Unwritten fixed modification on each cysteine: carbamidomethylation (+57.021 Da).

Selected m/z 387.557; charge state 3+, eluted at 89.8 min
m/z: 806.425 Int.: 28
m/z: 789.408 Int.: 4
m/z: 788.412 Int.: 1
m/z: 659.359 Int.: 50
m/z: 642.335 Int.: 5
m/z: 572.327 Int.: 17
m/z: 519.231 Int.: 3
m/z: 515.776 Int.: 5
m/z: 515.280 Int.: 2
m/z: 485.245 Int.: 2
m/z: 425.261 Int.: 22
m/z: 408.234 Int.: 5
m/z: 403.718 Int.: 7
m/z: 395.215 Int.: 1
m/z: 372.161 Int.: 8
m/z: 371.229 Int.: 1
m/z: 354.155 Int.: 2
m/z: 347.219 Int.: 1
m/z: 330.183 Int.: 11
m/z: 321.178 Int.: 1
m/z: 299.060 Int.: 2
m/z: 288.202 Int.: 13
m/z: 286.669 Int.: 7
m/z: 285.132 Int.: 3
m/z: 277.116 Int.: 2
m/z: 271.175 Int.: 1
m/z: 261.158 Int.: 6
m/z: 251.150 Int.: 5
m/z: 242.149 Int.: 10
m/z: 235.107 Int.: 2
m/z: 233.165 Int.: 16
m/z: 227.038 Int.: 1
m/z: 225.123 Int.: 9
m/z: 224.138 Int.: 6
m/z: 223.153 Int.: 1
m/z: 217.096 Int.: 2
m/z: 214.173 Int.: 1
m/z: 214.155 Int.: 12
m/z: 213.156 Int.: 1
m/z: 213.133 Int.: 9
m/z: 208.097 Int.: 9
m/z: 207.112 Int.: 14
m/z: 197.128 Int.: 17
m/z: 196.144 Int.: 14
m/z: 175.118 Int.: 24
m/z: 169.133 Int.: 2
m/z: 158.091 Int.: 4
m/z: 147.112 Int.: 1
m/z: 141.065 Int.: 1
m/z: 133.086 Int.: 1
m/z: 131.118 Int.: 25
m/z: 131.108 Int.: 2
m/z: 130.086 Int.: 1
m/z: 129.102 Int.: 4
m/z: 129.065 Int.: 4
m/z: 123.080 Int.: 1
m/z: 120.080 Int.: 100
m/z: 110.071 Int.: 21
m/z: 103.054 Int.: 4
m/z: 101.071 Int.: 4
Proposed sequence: LQLFSFHLR
Confidence: near certain, 99%
Modified residues: none; Molecular formula: C56H85N15O12; Calculated mass: 1159.6502 Da; Intensity explained: 80%; Backbone bonds with an ion: 7 of 8; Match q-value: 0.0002; Stretches of unproven order: L1-Q2
What each peak is: 101.071 [imm. Q]; 110.071 [imm. H]; 120.080 [imm. F]; 158.091 [y1-NH3]; 175.118 [y1]; 207.112 [int. FS-CO]; 213.133 [y3++]; 214.155 [a2]; 217.096 [int. FS-H2O]; 223.153 [int. HL-CO]; 224.138 [b2-H2O]; 225.123 [b2-NH3]; 233.165 [int. LF-CO]; 235.107 [int. FS]; 242.149 [b2]; 251.150 [int. HL]; 261.158 [int. LF]; 271.175 [y2-NH3]; 285.132 [int. FH]; 286.669 [y4++]; 288.202 [y2]; 321.178 [y5-H2O++]; 330.183 [y5++]; 403.718 [y6++]; 408.234 [y3-NH3]; 425.261 [y3]; 485.245 [int. SFHL]; 515.280 [y8-H2O++]; 515.776 [y8-NH3++]; 519.231 [int. FSFH]; 572.327 [y4]; 642.335 [y5-NH3]; 659.359 [y5]; 788.412 [y6-H2O]; 789.408 [y6-NH3]; 806.425 [y6]

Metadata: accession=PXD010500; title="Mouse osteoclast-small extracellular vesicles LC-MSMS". The sample was taken from Mus musculus. The sample: strain: RAW264.7; material: small extracellular vesicles from maturing osteoclasts; treatment: RANKL 100 ng/mL and M-CSF 10 ng/mL; medium: alpha-MEM with 10% FBS; extract: 100,000 g pellet, tryptic digest. The proteins underwent trypsin digestion. MS/MS acquired on Q Exactive.